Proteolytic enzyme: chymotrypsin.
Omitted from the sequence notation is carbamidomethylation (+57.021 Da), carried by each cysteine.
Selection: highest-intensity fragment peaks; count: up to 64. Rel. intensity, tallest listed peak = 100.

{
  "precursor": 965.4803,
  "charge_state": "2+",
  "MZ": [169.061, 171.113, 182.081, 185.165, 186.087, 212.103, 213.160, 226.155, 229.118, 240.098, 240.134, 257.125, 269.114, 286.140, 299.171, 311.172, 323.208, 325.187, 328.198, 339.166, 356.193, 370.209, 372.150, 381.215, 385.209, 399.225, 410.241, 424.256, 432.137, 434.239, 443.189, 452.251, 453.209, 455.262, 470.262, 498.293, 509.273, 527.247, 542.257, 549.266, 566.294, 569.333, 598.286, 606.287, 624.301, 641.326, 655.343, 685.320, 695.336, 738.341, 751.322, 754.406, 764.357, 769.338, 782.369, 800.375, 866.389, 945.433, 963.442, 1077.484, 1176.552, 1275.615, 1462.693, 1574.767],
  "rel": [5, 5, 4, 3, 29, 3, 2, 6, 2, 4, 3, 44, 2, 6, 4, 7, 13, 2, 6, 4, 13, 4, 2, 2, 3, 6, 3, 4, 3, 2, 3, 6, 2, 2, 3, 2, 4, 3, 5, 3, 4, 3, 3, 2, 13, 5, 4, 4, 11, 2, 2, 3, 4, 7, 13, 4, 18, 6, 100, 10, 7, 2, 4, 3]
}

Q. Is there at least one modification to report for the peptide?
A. Negative.

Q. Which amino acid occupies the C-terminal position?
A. Tyrosine [Y].

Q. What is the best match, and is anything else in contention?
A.
1) GQAVIDAVVNPPKEGDASY (0.99)

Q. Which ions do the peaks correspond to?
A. 169.061 (b_2-NH3); 171.113 (internal AV); 182.081 (y_1); 185.165 (internal VI-CO); 186.087 (b_2); 212.103 (internal NP); 213.160 (internal VI); 226.155 (internal PK); 229.118 (internal ID); 240.098 (b_3-NH3); 257.125 (b_3); 269.114 (y_2); 286.140 (internal DAV); 299.171 (internal QAV); 311.172 (internal VNP); 323.208 (internal PPK); 328.198 (a_4); 339.166 (b_4-NH3); 356.193 (b_4); 385.209 (internal DAVV); 399.225 (internal AVID); 410.241 (internal VVNP); 452.251 (b_5-NH3); 509.273 (internal PPKEG); 527.247 (internal PKEGD); 566.294 (b_6-H2O); 598.286 (internal PKEGDA); 624.301 (internal PPKEGD); 655.343 (b_7); 751.322 (y_7-H2O); 754.406 (b_8); 769.338 (y_7); 866.389 (y_8); 945.433 (y_9-H2O); 963.442 (y_9); 1077.484 (y_10); 1176.552 (y_11); 1275.615 (y_12); 1574.767 (y_15)

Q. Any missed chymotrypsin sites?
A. It has none.

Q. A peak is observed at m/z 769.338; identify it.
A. The signal at m/z 769.338 corresponds to y_7, namely the last 7 residues (KEGDASY), charge 1+.